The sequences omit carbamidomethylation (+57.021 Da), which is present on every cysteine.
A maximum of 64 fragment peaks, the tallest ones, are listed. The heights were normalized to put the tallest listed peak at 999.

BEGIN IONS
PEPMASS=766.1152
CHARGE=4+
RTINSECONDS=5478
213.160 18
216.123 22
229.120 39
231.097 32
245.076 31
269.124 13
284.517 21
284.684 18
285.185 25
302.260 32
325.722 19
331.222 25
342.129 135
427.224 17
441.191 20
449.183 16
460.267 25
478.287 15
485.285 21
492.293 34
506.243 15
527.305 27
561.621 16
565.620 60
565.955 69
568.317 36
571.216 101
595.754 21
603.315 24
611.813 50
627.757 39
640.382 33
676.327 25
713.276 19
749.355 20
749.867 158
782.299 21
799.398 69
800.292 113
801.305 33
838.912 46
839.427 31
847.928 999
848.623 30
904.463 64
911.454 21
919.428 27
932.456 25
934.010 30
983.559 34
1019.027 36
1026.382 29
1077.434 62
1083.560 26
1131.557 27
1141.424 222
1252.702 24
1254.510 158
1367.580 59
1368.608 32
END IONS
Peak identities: y2 +RR 331.222; y3 +E 460.267; y6 +SSD 749.355; y11++ 611.813; y12++ +E 676.327; y13++ +F 749.867; y14++ +V 799.398; y15++ +P 847.928; y15+++ 565.620; y16++ +I 904.463; y16+++ 603.315; y20++ 1131.557; b5 713.276; b6 +S 800.292; b7++ +P 449.183; b8 +E 1026.382; b9 +D 1141.424; b9++ 571.216; b10 +I 1254.510; b10++ 627.757; b11 +I 1367.580; y15-H2O++ 838.912; y15-NH3++ 839.427; b6-H2O 782.299; b9-CH4SO 1077.434; DI internal 229.120; ED internal 245.076; PED internal 342.129; y15+++ 13C 565.955
Proposed peptide: YRDM(ox)MSPEDIIPVFEGVFVASSDERR 0.55 / YRDMM(ox)SPEDIIPVFEGVFVASSDERR 0.40
Positional isomers that this scan does not fully resolve.
Protein match: Uncharacterized protein (Esi_0082_0016, D8LTG8)
Location: 62-87
Taxon: Ectocarpus siliculosus
Neutral mass: 3060.432 Da

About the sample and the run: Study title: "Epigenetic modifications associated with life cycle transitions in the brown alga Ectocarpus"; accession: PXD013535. Origin (species): Ectocarpus siliculosus. Recorded for this sample: strain: Ec32; material: histones from isolated nuclei; extract: acid-extracted histones, SDS-PAGE gel band, protease digest. enzyme=trypsin. Instrument: Q Exactive HF-X, HCD.